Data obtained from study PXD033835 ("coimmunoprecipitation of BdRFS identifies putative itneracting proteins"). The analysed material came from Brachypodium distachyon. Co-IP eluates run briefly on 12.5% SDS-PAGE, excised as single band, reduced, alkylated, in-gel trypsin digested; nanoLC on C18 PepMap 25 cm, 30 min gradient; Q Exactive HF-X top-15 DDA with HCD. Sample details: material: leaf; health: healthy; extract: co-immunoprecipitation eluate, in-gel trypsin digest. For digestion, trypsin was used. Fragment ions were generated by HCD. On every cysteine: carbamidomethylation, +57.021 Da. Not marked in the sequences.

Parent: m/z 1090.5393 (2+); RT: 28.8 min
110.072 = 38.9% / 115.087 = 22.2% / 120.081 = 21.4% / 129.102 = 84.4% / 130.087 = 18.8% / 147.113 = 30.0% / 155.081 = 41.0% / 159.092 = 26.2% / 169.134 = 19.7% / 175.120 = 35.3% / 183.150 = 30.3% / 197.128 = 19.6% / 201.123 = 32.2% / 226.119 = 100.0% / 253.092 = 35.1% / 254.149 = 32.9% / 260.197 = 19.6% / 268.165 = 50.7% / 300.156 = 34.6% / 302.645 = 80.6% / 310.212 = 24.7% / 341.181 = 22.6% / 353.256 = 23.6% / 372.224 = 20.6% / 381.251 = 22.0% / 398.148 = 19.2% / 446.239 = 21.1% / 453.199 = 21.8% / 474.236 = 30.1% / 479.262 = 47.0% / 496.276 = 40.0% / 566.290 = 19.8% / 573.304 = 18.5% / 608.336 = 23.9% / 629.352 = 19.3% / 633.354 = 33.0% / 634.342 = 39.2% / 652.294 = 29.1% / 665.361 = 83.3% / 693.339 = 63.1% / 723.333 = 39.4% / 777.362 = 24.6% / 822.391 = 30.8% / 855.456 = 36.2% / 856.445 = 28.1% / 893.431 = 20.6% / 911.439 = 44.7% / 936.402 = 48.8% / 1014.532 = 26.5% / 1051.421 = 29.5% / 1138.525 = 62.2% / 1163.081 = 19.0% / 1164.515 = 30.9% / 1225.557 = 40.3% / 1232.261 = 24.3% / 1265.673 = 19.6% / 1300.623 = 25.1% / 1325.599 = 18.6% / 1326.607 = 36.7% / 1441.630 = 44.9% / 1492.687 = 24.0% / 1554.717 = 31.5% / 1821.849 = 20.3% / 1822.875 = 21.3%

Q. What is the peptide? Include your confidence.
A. LSGTPGLIN[+0.9840]TSPYEDGWMIK [confident, 99%]

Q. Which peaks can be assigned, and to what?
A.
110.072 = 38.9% none / 115.087 = 22.2% none / 120.081 = 21.4% none / 129.102 = 84.4% y1-H2O / 130.087 = 18.8% y1-NH3 / 147.113 = 30.0% y1 / 155.081 = 41.0% none / 159.092 = 26.2% imm. W / 169.134 = 19.7% none / 175.120 = 35.3% none / 183.150 = 30.3% none / 197.128 = 19.6% none / 201.123 = 32.2% b2 / 226.119 = 100.0% none / 253.092 = 35.1% none / 254.149 = 32.9% none / 260.197 = 19.6% y2 / 268.165 = 50.7% int. PGL / 300.156 = 34.6% none / 302.645 = 80.6% none / 310.212 = 24.7% none / 341.181 = 22.6% b4-H2O / 353.256 = 23.6% none / 372.224 = 20.6% none / 381.251 = 22.0% int. PGLI / 398.148 = 19.2% none / 446.239 = 21.1% none / 453.199 = 21.8% none / 474.236 = 30.1% none / 479.262 = 47.0% none / 496.276 = 40.0% int. PGLIN[+0.9840] / 566.290 = 19.8% none / 573.304 = 18.5% none / 608.336 = 23.9% b7-H2O / 629.352 = 19.3% none / 633.354 = 33.0% none / 634.342 = 39.2% y5 / 652.294 = 29.1% none / 665.361 = 83.3% none / 693.339 = 63.1% none / 723.333 = 39.4% none / 777.362 = 24.6% none / 822.391 = 30.8% none / 855.456 = 36.2% none / 856.445 = 28.1% none / 893.431 = 20.6% none / 911.439 = 44.7% y16 2+ / 936.402 = 48.8% none / 1014.532 = 26.5% none / 1051.421 = 29.5% none / 1138.525 = 62.2% y9 / 1163.081 = 19.0% none / 1164.515 = 30.9% none / 1225.557 = 40.3% y10 / 1232.261 = 24.3% none / 1265.673 = 19.6% none / 1300.623 = 25.1% none / 1325.599 = 18.6% none / 1326.607 = 36.7% y11 / 1441.630 = 44.9% y12 / 1492.687 = 24.0% none / 1554.717 = 31.5% y13 / 1821.849 = 20.3% none / 1822.875 = 21.3% none

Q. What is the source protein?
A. Glycine cleavage system H protein (LOC100824105, I1I5A3), residues 117 to 136.

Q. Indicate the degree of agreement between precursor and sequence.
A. The calculated value is m/z 1090.5326, and the resulting error is +6.1 ppm.

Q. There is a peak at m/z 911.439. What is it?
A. m/z 911.439 corresponds to y16 2+, i.e. the last 16 residues (PGLINTSPYEDGWMIK), charge 2+.

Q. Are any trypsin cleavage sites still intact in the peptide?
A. None were missed.